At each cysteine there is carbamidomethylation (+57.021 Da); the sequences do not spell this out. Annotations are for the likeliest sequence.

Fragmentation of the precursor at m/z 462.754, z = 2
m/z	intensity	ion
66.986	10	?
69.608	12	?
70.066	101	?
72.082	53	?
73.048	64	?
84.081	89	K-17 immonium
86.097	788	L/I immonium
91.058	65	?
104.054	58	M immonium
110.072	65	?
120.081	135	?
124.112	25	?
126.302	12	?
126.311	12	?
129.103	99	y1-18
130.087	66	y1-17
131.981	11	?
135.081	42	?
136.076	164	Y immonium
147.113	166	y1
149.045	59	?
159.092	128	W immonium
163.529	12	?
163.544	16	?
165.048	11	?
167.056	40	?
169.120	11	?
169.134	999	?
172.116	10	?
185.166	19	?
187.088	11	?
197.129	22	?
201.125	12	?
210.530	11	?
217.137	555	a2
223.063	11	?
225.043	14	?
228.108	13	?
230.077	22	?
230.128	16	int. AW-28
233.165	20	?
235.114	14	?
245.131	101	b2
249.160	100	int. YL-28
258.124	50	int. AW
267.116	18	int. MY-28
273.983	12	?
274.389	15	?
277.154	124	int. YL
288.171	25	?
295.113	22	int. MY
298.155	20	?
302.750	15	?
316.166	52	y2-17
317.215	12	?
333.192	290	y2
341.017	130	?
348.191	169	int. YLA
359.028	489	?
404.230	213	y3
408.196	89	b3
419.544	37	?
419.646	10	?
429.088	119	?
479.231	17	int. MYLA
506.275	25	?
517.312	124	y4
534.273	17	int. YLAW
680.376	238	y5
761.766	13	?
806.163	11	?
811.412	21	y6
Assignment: LMYLAWK
Match probability: 99%
Other contenders: n/a
Formula: C46H69N9O9S
Monoisotopic mass: 923.4939 Da
Intensity explained: 57%
Bonds covered: 6 of 6
Measured neutral mass: 923.493 Da
Residues the ladder does not order: none

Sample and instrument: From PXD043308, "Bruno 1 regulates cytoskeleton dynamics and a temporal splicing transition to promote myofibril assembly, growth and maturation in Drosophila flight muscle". The sample comes from Drosophila melanogaster. The sample: material: flight muscle. The peptides result from digestion with trypsin. Acquisition: HCD on Q Exactive HF.